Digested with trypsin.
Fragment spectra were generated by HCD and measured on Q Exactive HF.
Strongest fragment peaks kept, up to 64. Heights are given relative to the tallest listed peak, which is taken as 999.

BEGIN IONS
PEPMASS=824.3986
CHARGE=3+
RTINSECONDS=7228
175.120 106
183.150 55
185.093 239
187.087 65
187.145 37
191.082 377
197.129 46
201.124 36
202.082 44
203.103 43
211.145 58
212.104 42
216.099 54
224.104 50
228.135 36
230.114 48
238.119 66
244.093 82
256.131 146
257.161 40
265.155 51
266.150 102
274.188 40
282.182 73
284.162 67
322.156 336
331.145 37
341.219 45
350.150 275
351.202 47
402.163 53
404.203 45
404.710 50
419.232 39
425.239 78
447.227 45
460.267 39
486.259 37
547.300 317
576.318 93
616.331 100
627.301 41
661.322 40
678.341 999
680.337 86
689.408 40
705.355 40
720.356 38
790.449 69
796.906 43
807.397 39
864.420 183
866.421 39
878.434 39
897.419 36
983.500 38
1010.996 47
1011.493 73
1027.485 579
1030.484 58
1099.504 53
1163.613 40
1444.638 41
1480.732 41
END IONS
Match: ASQDISNYLNW[Oxidation]YQQKPDGTVK [0.35]
Interpreted peaks: 402.163 (b4) | 616.331 (y6) | 796.906 (y13^2) | 878.434 (y14^2) | 1163.613 (y10)